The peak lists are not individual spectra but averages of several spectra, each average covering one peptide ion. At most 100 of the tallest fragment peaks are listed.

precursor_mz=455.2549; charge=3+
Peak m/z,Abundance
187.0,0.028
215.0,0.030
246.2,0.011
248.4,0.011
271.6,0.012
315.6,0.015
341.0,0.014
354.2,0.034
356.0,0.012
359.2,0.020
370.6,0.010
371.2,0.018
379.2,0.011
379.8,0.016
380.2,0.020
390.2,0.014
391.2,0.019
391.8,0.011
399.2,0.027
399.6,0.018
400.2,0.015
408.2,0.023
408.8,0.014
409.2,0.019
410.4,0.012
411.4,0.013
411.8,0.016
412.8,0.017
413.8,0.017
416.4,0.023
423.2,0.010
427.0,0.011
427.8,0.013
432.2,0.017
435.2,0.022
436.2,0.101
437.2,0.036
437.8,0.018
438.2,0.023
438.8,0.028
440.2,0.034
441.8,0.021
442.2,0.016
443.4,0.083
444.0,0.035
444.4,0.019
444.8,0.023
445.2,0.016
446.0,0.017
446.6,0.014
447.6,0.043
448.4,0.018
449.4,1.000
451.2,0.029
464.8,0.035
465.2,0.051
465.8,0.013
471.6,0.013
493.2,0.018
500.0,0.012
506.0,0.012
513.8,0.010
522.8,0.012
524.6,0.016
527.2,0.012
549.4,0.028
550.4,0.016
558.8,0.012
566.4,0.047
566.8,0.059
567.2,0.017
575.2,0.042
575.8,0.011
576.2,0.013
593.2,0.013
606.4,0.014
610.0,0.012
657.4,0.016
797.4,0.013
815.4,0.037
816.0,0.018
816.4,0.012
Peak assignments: {"436.2": "y4", "549.4": "y5", "354.2": "y7^2+", "575.2": "y11^2+", "215.0": "b2", "815.4": "b8", "408.2": "b8^2+", "464.8": "b9^2+", "399.2": "b8-18^2+", "449.4": "p-18^3+", "437.2": "y4 13C"}
Match: TLTLIDTGIGMTK
Reliability: weak, 50%
Other contenders: TLTIIDTGIGMTK, weak, 50%

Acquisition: Sample organism: Danio rerio. Peptides were fragmented with CID. The fragment scans are low resolution (about ±0.5 m/z).